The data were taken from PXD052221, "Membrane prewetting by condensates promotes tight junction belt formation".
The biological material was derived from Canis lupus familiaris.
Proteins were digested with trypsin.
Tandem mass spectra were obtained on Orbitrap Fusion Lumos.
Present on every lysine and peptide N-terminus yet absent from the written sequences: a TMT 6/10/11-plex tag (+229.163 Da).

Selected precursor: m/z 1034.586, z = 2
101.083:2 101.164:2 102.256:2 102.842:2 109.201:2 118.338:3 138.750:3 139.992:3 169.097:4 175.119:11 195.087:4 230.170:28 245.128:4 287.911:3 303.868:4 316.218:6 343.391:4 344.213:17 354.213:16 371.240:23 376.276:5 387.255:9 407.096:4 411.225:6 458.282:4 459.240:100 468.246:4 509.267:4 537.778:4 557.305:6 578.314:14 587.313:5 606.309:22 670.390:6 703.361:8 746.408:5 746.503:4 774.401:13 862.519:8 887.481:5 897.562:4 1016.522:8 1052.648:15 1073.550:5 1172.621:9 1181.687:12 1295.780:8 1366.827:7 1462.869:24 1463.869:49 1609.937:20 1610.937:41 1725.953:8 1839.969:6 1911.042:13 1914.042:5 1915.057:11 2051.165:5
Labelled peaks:
y(1) 175.12
y(3) 371.24
y(5) 557.31
y(6) 670.39
y(10) 1052.65
y(11) 1181.69
y(14) 1462.87
y(15) 1609.94
b(1) 344.21
b(2) 459.24
b(3) 606.31
b(4) 703.36
b(5) 774.40
b(6) 887.48
b(7) 1016.52
b(8) 1073.55
b(9) 1172.62
y(3)-NH3 354.21
a(1) 316.22
a(3) 578.31
a(5) 746.41
PA internal 169.10
FP internal 245.13
PAIE internal 411.23
PAIEG internal 468.25
cleaved tag 230.17
Interpretation: NDFPAIEGVLLLGEPVR
Match confidence: 99%
Not ruled out: nothing close
Mods: only the fixed ones
Elemental formula: C92[13C]4H155N22[15N]O27
Precursor neutral mass: 2067.157 Da
Order not fixed by the main ion series: G13-E14, P15-V16